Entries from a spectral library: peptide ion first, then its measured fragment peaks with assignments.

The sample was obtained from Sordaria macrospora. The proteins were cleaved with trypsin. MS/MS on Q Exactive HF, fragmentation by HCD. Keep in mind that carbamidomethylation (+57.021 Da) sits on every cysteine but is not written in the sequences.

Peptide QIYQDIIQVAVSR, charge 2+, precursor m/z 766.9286
105.943;4%  123.911;5%  129.066;33%  136.076;87%[imm(Y)]  169.134;8%  175.119;7%[y(1)]
181.097;11%  196.145;43%  197.129;37%  214.156;100%[a(2)]  216.924;4%  223.438;9%
224.139;30%[b(2)-H2O]  242.150;35%[b(2)]  244.093;20%[int. QD]  262.149;10%[y(2)]  292.128;24%[int. YQ]  297.938;5%
361.217;19%[y(3)]  387.201;6%[b(3)-H2O]  390.127;7%  405.209;6%[b(3)]  407.155;35%[int. YQD]  432.257;35%[y(4)]
458.807;5%  531.323;11%[y(5)]  630.292;6%[b(5)-H2O]  631.270;23%[b(5)-NH3]  659.388;48%[y(6)]  710.640;5%
735.895;5%  772.467;60%[y(7)]  784.314;5%  885.554;45%[y(8)]  1000.588;59%[y(9)]  1001.576;17%
1111.611;8%[y(10)-NH3]  1128.636;48%[y(10)]  1291.700;91%[y(11)]
Match probability: 99%

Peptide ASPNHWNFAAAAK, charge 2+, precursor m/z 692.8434
110.072;62%[imm(H)]  115.087;10%[int. AA-CO]  117.641;6%  120.081;9%[imm(F)]  129.103;94%[y(1)-H2O]  130.087;76%[y(1)-NH3]
143.083;8%[int. AA]  147.113;100%[y(1)]  148.822;6%  159.076;7%[b(2)]  167.081;8%  175.462;6%
195.078;10%  200.140;15%[y(2)-H2O]  212.104;36%[int. PN]  218.151;89%[y(2)]  289.188;44%[y(3)]  296.039;6%
305.098;14%  321.170;7%  349.161;28%[int. PNH]  360.224;43%[y(4)]  431.264;8%[y(5)]  479.235;10%[a(5)]
489.218;7%[b(5)-H2O]  507.236;7%[b(5)]  578.326;14%[y(6)]  808.378;6%  867.393;7%  870.421;8%
878.449;58%[y(8)]  938.421;12%  1009.467;9%  1015.511;30%[y(9)]  1025.457;12%[b(9)]  1356.253;8%
Match probability: 99%